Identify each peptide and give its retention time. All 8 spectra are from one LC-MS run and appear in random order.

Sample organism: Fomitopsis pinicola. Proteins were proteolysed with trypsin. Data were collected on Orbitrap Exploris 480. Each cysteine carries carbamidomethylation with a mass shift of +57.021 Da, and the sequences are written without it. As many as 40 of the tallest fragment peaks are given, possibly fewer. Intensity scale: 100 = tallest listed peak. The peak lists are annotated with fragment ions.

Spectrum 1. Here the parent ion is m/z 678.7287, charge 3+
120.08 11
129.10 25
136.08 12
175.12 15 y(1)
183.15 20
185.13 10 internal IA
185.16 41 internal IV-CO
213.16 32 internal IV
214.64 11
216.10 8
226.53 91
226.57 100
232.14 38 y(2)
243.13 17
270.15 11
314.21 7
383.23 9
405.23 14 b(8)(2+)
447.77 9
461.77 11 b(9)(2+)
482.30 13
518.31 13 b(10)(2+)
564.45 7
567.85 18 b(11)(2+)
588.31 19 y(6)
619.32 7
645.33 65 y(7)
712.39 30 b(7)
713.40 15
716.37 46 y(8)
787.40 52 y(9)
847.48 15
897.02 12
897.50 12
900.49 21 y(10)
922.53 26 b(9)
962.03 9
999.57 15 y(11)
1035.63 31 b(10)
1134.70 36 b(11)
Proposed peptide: KSPLTGQPIIVIAAGGIADGR
P(correct): 99%
Elution time: 72.1 minutes

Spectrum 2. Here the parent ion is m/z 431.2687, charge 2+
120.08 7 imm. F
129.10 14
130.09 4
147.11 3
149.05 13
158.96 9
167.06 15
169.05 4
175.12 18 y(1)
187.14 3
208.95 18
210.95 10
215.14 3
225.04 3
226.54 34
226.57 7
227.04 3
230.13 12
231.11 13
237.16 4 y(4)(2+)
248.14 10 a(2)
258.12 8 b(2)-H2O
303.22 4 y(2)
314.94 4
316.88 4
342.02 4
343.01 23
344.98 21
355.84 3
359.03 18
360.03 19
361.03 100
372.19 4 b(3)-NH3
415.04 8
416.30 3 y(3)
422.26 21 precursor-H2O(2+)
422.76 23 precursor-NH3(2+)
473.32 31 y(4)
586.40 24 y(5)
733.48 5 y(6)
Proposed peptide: QFLGLKR
P(correct): 99%
Elution time: 25.2 minutes

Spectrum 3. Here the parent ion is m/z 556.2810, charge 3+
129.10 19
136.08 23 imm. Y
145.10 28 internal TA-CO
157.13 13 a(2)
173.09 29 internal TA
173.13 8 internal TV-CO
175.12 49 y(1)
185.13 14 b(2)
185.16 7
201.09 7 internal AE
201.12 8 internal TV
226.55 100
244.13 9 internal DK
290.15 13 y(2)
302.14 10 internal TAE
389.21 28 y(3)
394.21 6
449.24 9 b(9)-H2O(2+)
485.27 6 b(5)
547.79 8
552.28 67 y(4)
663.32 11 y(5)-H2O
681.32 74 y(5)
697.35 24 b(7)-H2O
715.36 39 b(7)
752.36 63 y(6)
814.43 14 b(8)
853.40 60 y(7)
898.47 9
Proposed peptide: LADKGETVTAEYVDR
P(correct): 99%
Elution time: 30.5 minutes

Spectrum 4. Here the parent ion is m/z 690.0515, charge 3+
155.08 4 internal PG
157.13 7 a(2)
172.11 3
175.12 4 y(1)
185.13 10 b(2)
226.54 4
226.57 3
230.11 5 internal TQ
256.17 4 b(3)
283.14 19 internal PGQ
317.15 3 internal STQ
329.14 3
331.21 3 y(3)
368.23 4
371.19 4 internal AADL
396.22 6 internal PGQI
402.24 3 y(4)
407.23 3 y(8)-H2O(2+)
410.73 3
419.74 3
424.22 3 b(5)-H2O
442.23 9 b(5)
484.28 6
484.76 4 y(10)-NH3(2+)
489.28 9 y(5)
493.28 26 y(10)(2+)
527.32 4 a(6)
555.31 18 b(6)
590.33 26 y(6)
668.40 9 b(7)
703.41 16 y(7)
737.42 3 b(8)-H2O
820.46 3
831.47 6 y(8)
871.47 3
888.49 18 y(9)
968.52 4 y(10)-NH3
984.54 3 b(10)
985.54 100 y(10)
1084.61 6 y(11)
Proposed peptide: IAAADLLSTQVPGQITSAGVR
P(correct): 98%
Elution time: 78.1 minutes

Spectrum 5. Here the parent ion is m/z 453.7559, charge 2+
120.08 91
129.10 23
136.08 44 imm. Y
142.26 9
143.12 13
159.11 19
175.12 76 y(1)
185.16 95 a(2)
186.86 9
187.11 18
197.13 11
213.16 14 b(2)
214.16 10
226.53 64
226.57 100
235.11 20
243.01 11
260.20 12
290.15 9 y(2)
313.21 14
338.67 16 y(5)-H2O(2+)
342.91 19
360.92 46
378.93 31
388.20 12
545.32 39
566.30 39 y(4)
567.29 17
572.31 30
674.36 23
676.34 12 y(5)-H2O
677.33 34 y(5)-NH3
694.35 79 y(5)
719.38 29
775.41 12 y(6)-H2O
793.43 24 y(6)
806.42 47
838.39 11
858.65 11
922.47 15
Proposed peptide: IVQLYDR
P(correct): 99%
Elution time: 32.3 minutes

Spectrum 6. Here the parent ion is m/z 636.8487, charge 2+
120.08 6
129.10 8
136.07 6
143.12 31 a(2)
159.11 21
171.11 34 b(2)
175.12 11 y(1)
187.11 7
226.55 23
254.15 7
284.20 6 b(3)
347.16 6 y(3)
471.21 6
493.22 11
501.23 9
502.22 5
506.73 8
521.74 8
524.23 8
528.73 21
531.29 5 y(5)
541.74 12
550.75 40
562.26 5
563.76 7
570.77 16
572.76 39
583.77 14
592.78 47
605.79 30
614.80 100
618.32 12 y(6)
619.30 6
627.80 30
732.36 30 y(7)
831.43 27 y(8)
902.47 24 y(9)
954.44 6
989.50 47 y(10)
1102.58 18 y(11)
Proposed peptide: AVLSAVNSAIGDR
P(correct): 99%
Elution time: 49.7 minutes

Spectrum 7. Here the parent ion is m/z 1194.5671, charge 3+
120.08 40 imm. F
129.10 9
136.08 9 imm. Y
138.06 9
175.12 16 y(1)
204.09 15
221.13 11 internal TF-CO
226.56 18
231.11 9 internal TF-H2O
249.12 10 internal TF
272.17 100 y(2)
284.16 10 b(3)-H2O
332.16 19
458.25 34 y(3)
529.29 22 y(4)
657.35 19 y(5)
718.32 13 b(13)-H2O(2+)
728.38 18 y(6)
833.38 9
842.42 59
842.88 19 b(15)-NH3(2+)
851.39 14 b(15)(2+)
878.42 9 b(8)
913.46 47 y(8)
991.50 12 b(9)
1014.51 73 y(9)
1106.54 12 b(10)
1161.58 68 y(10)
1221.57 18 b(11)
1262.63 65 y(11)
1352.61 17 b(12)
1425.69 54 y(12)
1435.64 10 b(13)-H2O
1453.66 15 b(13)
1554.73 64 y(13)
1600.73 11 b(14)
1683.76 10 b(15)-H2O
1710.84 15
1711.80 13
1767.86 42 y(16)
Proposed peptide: LSTADFDKLDDMTFTIGGVEYTFTANAQAWPR
P(correct): 99%
Elution time: 98.6 minutes

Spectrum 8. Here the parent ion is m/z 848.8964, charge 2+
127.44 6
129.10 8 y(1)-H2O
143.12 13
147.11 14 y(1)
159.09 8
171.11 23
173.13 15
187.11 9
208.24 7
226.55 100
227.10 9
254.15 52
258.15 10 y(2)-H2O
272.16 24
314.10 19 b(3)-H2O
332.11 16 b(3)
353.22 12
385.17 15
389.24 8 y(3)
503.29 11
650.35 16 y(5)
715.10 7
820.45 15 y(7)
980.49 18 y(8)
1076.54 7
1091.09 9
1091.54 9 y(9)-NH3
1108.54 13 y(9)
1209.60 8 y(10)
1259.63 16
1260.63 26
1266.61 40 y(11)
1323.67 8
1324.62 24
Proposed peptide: ESDVGTQCGLFNIEK
P(correct): 99%
Elution time: 61.7 minutes